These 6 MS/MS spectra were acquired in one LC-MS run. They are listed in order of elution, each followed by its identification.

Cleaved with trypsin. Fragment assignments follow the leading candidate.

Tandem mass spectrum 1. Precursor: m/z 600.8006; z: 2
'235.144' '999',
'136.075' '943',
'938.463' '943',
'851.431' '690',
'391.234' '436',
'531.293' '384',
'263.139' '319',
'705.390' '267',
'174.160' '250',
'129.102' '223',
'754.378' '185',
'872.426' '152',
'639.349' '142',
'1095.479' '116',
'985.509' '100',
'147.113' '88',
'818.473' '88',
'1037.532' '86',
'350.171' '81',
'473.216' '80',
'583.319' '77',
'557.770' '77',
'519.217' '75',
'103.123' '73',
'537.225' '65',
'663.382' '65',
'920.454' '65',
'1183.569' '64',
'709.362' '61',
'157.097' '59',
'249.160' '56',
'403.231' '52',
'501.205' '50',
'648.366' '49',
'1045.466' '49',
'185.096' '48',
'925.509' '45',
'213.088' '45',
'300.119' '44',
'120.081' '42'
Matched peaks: 147.113: y1, 391.234: y3, 639.349: y5, 754.378: y6, 851.431: y7, 938.463: y8, 1037.532: y9, 263.139: b2, 350.171: b3, 129.102: y1-H2O, 920.454: y8-H2O, 235.144: a2, 213.088: internal PD, 300.119: internal SPD, 120.081: imm(F), 136.075: imm(Y)
Candidates:
  YVSPDFTPFK - 99%

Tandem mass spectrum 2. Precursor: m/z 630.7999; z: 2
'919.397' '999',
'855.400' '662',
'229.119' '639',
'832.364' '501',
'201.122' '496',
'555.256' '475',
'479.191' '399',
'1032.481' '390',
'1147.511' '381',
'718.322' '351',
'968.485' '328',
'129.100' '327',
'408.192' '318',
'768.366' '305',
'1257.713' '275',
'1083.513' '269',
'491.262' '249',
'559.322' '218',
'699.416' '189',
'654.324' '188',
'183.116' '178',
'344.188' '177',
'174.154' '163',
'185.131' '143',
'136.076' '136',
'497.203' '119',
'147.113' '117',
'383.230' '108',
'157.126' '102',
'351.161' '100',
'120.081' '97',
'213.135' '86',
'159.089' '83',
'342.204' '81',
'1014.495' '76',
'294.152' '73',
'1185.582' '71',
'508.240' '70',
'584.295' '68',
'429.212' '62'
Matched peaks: 147.113: y1, 294.152: y2, 408.192: y4, 555.256: y5, 718.322: y6, 832.364: y7, 919.397: y8, 1032.481: y9, 1147.511: y10, 229.119: b2, 342.204: b3, 491.262: y5-CH4SO, 654.324: y6-CH4SO, 768.366: y7-CH4SO, 855.400: y8-CH4SO, 968.485: y9-CH4SO, 1083.513: y10-CH4SO, 201.122: a2, 120.081: imm(F), 136.076: imm(Y)
Candidates:
  LDLSNYFGGM(ox)K - 99%

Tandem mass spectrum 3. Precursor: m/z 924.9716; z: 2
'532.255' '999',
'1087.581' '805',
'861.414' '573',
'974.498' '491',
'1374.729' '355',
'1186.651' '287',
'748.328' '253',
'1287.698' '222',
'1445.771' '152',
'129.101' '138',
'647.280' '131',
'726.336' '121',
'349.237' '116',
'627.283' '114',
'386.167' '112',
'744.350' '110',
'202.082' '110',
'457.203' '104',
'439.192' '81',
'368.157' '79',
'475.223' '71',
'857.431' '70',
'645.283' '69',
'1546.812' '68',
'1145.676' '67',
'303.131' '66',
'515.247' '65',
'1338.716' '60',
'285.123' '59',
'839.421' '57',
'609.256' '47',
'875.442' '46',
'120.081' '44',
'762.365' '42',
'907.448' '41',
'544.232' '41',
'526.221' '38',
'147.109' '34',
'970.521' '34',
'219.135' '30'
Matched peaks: 532.255: y4, 647.280: y5, 748.328: y6, 861.414: y7, 974.498: y8, 1087.581: y9, 1186.651: y10, 1287.698: y11, 1374.729: y12, 1445.771: y13, 1546.812: y14, 202.082: b2, 303.131: b3, 762.365: b8, 875.442: b9, 285.123: b3-H2O, 386.167: b4-H2O, 457.203: b5-H2O, 544.232: b6-H2O, 645.283: b7-H2O, 744.350: b8-H2O, 857.431: b9-H2O, 970.521: b10-H2O
Candidates:
  SNTTASTVLIITDPMER - 99%

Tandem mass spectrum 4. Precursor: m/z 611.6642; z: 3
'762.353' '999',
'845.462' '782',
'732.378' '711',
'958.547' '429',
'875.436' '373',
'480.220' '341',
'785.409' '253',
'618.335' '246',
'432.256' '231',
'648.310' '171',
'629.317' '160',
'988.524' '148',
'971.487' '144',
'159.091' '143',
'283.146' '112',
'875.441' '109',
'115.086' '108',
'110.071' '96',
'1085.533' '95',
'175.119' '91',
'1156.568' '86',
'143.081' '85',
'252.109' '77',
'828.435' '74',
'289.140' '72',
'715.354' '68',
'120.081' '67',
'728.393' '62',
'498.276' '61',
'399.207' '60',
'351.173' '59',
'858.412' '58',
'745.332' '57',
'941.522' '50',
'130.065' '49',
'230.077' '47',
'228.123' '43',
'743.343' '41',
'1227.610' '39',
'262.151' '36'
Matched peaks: 175.119: y1, 262.151: y2, 432.256: y4, 618.335: y5, 732.378: y6, 845.462: y7, 958.547: y8, 252.109: b2, 480.220: b4, 289.140: b5^2+, 648.310: b6, 762.353: b7, 875.436: b8, 988.524: b9, 715.354: y6-NH3, 828.435: y7-NH3, 941.522: y8-NH3, 745.332: b7-NH3, 858.412: b8-NH3, 971.487: b9-NH3, 110.071: imm(H), 159.091: imm(W)
Candidates:
  HNVEPANILINWGLSR - 99%
Looks chimeric with: AANDSFAANWGVMVSHR [z=3] - 143.081: b2, 399.207: y3, 498.276: y4, 629.317: y5, 785.409: y7, 1085.533: y9, 1156.568: y10, 1227.610: y11

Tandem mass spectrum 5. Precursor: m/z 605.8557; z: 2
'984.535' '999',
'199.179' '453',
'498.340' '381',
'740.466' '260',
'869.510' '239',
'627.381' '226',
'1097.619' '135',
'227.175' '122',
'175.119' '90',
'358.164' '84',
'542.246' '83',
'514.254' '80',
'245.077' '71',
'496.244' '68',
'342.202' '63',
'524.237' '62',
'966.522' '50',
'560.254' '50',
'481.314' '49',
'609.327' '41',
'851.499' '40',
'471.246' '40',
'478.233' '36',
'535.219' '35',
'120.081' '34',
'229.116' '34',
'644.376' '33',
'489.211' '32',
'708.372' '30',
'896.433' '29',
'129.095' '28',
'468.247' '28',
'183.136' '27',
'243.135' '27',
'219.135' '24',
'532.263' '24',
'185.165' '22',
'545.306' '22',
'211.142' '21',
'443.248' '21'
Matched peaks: 175.119: y1, 498.340: y4, 627.381: y5, 740.466: y6, 869.510: y7, 984.535: y8, 1097.619: y9, 227.175: b2, 342.202: b3, 471.246: b4, 481.314: y4-NH3, 851.499: y7-H2O, 966.522: y8-H2O, 199.179: a2, 443.248: a4, 211.142: internal PL, 229.116: internal LD, 243.135: internal EL, 245.077: internal DE
Candidates:
  LLDELEPLLR - 99%

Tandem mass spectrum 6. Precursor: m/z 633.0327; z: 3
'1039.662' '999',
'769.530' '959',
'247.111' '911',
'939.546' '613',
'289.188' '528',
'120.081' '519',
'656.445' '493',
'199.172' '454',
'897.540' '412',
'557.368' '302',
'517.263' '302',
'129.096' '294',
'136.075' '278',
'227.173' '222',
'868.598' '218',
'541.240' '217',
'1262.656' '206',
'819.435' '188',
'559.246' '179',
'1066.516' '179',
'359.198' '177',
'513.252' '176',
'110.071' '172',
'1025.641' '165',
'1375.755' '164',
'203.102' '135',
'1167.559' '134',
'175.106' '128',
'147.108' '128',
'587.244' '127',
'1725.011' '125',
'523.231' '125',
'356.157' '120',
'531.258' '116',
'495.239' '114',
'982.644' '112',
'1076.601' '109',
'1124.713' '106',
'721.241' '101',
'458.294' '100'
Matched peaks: 897.540: y8, 1025.641: y9, 1124.713: y10, 1725.011: y15
Candidates:
  TAEIMNLVKPIIDNVVK - 90%
Looks chimeric with: LLGNVLVVVLAR [z=2] - 227.173: b2, 656.445: y6, 769.530: y7, 868.598: y8, 982.644: y9, 1039.662: y10